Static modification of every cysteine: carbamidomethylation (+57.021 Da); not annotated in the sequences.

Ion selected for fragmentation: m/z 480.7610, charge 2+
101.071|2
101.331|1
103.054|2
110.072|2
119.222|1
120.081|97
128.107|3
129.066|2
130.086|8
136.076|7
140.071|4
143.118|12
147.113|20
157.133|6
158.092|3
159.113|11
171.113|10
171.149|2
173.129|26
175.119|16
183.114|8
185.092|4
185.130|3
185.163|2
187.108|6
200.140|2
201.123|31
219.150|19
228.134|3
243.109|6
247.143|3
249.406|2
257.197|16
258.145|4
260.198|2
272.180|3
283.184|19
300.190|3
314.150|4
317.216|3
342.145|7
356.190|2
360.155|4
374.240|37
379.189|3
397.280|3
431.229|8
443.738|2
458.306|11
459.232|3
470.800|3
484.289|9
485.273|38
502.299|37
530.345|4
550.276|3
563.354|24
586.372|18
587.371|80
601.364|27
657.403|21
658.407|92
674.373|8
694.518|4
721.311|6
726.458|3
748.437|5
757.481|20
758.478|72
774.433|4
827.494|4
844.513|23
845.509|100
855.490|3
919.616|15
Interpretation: [Gln->pyro-Glu]-QTFVQGGIK
Confidence in the match: 99%
Mods: cyclisation to pyroglutamate on the N-terminus
Monoisotopic mass: 959.5076 Da
Precursor error: -0.2 ppm
Taxon: Drosophila melanogaster
Neutral mass: 959.507 Da
Assigned peaks: 101.071 Imm-Q, 120.081 Imm-F, 130.086 y1-NH3, 147.113 y1, 185.092 a2, 228.134 int. GGI, 243.109 int. QGG, 260.198 y2, 300.190 y3-NH3, 317.216 y3, 342.145 b3-H2O, 356.190 int. QGGI, 360.155 b3, 374.240 y4, 485.273 y5-NH3, 502.299 y5, 601.364 y6, 748.437 y7

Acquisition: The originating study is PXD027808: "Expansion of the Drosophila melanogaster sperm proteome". Species: Drosophila melanogaster. Experimental condition: strain: w1118; material: sperm from seminal vesicles; time: 7 days old; medium: cornmeal medium. Digestion: trypsin. The mass spectrometer used for acquisition was Q Exactive.